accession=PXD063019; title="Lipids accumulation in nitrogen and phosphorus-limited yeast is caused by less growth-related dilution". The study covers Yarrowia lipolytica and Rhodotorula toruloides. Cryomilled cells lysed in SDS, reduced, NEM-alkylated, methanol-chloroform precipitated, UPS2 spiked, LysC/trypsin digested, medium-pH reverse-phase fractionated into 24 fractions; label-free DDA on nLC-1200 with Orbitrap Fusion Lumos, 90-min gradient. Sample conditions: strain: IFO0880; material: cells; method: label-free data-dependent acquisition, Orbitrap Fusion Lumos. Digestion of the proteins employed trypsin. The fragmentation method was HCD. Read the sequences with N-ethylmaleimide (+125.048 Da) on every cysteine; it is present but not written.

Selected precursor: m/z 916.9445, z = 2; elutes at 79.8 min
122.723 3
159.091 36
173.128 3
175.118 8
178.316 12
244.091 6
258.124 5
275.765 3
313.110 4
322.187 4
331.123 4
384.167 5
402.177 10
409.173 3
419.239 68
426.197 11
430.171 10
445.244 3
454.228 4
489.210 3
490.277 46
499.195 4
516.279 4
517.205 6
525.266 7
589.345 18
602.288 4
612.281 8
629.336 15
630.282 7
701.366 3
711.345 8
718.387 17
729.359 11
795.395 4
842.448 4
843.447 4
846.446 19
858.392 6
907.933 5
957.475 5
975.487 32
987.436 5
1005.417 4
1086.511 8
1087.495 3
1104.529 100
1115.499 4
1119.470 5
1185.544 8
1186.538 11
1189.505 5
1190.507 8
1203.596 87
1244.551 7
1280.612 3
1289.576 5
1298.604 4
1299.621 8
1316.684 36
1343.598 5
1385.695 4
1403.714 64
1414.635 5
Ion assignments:
m/z 175.118: y1
m/z 322.187: y2
m/z 419.239: y3
m/z 490.277: y4
m/z 589.345: y5
m/z 718.387: y6
m/z 846.446: y7
m/z 975.487: y8
m/z 1104.529: y9
m/z 1203.596: y10
m/z 1316.684: y11
m/z 1403.714: y12
m/z 795.395: y13++
m/z 244.091: b3
m/z 430.171: b4
m/z 517.205: b5
m/z 630.282: b6
m/z 729.359: b7
m/z 858.392: b8
m/z 987.436: b9
m/z 1115.499: b10
m/z 1244.551: b11
m/z 1343.598: b12
m/z 1414.635: b13
m/z 701.366: y6-NH3
m/z 957.475: y8-H2O
m/z 1086.511: y9-H2O
m/z 1087.495: y9-NH3
m/z 1385.695: y12-H2O
m/z 499.195: b5-H2O
m/z 612.281: b6-H2O
m/z 711.345: b7-H2O
m/z 402.177: a4
m/z 489.210: a5
m/z 602.288: a6
m/z 907.933: prec-H2O++
m/z 258.124: internal AW
m/z 159.091: imm W
Candidates, best first: {"GDAWSLVEEQEVAPFR": "very strong"}
Modified residues: none | Formula: C82H121N21O27 | Calculated monoisotopic mass: 1831.8741 Da | Error: +0.2 ppm | Intensity explained: 82% | Bond coverage: 13 of 15 | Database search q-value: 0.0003 | Residues whose order the peaks leave open: G1-A3